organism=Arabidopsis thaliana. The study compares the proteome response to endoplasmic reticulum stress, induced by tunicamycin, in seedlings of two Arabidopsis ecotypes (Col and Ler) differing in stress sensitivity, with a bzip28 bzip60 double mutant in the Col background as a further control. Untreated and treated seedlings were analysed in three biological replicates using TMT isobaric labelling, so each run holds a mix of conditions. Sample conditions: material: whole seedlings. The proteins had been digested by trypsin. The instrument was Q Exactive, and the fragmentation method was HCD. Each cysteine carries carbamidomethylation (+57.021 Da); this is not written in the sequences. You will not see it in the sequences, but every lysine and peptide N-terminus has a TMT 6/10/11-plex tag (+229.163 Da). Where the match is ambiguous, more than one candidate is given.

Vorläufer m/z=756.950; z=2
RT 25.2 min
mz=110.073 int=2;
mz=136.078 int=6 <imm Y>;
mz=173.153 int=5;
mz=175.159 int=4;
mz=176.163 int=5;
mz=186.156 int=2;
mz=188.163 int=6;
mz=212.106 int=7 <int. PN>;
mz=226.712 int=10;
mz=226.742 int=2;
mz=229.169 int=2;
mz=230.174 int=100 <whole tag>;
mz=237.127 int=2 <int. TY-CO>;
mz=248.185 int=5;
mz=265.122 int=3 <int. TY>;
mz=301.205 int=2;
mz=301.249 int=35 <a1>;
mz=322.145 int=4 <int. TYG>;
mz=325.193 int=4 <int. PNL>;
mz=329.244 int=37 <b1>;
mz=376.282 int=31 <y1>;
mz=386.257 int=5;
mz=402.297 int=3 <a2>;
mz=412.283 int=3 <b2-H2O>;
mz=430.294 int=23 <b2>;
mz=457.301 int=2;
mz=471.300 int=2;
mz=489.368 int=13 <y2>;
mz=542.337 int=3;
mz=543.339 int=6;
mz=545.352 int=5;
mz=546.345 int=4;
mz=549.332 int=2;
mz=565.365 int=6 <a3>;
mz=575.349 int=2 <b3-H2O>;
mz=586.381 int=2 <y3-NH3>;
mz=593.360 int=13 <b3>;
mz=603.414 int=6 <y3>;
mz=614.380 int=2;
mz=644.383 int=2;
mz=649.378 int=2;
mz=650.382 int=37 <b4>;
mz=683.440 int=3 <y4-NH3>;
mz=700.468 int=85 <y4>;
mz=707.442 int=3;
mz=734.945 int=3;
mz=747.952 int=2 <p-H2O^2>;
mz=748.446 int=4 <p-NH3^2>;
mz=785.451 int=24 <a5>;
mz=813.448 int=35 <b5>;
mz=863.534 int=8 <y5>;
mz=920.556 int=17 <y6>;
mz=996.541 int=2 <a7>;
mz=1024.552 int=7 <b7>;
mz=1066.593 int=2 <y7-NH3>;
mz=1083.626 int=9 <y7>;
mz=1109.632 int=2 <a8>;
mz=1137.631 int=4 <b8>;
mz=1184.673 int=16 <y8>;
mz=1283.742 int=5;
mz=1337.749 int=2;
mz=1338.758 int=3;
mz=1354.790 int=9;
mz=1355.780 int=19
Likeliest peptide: VTYGYPNLK
Confidence in the match: 0.99
Modifications: only the fixed ones
Elemental formula: C66[13C]8H115N13[15N]2O18
Calculated mass: 1511.8754 Da
Bonds covered: 8 of 8
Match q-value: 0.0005
Precursor neutral mass: 1511.885 Da